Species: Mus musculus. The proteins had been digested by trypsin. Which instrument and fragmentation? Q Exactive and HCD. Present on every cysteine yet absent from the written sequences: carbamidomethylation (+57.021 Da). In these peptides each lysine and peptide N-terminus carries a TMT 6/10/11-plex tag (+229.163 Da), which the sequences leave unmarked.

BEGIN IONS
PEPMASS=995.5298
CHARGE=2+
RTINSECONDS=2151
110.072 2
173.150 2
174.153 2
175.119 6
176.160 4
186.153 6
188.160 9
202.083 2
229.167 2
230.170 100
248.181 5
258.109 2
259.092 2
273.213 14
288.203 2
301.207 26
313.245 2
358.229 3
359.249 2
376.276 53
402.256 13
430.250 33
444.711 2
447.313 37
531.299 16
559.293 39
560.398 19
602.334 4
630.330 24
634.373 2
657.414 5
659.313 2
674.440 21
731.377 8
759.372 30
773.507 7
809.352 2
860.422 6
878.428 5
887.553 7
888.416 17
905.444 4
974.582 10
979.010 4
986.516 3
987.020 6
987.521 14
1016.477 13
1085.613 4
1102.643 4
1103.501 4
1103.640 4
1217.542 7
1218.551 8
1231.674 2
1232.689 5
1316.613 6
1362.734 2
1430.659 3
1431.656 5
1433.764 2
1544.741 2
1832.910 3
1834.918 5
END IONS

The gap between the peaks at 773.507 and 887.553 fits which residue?
Delta = 114.046; match: asparagine (N) (residue mass 114.043).

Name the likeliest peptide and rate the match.
AEEAEEQSNVNLAK [0.99]

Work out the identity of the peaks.
y1 = 376.276; y2 = 447.313; y3 = 560.398; y4 = 674.440; y5 = 773.507; y6 = 887.553; y7 = 974.582; y8 = 1102.643; y9 = 1231.674; b1 = 301.207; b2 = 430.250; b3 = 559.293; b4 = 630.330; b5 = 759.372; b6 = 888.416; b7 = 1016.477; b8 = 1103.501; b9 = 1217.542; b10 = 1316.613; b11 = 1430.659; y1-NH3 = 359.249; y4-NH3 = 657.414; y8-NH3 = 1085.613; a1 = 273.213; a2 = 402.256; a3 = 531.299; a4 = 602.334; a5 = 731.377; a6 = 860.422; precursor-H2O++ = 986.516; precursor-NH3++ = 987.020; int(SN) = 202.083; int(EQ) = 258.109; int(EE) = 259.092; tag ion = 230.170; y8 iso1 = 1103.640; b9 iso1 = 1218.551; b11 iso1 = 1431.656

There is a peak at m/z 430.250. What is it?
The signal at m/z 430.250 corresponds to b2, namely the first 2 residues (AE), charge 1+.

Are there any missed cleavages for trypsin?
No site was missed.

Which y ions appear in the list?
y1, y2, y3, y4, y5, y6, y7, y8 and y9.

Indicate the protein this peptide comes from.
Myosin-4 (Myh4, Q5SX39), residues 1886 to 1899; number of other genes with the same peptide: 1.